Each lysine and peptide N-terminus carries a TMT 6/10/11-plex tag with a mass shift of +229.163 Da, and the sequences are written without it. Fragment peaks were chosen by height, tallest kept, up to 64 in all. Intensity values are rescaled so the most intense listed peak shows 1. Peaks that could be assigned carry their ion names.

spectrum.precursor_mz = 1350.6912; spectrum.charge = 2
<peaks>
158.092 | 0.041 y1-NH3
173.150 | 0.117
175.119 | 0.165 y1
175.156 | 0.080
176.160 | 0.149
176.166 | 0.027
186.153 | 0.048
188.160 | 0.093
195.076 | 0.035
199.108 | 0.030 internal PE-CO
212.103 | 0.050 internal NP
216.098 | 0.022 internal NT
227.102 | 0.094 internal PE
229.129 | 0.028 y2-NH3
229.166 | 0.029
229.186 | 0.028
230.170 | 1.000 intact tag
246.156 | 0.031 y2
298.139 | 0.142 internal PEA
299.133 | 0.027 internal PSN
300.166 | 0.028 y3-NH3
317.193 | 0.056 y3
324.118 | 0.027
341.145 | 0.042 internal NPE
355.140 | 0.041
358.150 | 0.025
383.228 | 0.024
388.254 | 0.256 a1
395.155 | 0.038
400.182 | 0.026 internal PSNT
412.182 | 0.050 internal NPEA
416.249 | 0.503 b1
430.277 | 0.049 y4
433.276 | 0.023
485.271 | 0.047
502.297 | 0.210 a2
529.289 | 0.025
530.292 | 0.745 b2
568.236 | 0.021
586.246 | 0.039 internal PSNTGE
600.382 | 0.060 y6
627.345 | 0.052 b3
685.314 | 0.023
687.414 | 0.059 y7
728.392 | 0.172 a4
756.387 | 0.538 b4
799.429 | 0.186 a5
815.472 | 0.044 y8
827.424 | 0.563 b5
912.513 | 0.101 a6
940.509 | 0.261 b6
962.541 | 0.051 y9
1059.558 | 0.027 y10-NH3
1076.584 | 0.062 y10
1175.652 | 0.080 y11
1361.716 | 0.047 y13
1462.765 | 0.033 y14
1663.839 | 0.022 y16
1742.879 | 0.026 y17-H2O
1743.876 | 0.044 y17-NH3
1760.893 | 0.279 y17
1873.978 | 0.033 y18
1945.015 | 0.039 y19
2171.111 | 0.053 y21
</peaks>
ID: WNPEALPSNTGEVNFQSGIIAAR
Match probability: 0.99
Formula: C117[13C]4H187N32[15N]O37; Mass error: -7.1 ppm; Cleavages seen: 19 of 22; Source protein: Glycogen debranching enzyme (AGL, A8BQB4); Organism: Equus caballus; Residues the ladder does not order: S8-N9, G11-E12, G18-I19

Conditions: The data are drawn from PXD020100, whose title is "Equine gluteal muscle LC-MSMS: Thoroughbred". The sample under study is from Equus caballus. Recorded for this sample: strain: Thoroughbred; material: gluteus medius muscle; mixed groups: 5 RER-susceptible and 5 control horses in one TMT11 multiplex. Enzyme used for proteolysis: trypsin. The mass spectrometer used for acquisition was Q Exactive HF.